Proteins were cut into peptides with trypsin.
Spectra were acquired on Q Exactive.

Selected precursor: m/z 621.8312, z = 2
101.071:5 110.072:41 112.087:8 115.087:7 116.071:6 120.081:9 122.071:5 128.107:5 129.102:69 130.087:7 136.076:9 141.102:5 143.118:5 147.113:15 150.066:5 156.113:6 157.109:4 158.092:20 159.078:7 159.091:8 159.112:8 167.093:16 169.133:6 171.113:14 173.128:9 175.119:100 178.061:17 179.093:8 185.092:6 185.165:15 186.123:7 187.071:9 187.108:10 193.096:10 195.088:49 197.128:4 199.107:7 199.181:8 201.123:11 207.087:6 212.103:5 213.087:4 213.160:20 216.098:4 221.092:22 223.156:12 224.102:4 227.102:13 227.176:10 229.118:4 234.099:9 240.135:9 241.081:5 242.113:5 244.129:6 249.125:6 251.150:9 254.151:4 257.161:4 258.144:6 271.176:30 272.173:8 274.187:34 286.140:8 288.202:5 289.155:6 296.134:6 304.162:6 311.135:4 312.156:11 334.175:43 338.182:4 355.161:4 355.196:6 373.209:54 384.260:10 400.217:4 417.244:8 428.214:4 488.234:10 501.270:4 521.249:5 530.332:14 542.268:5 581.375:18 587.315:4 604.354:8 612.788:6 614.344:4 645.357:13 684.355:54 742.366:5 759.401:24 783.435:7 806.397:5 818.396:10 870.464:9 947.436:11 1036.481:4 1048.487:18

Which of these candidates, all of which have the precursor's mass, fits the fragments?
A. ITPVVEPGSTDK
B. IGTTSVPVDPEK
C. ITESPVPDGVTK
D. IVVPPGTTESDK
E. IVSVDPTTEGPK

Candidate B: IGTTSVPVDPEK.

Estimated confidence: secure, 99%
Fragment ions: [(129.10, "y1-H2O"), (130.09, "y1-NH3"), (143.12, "a2"), (147.11, "y1"), (171.11, "b2"), (254.15, "b3-H2O"), (258.14, "y2-H2O"), (334.18, "y6-NH3^2"), (355.20, "b4-H2O"), (373.21, "b4"), (488.23, "y4"), (587.32, "y5"), (684.36, "y6"), (783.44, "y7"), (870.46, "b9")]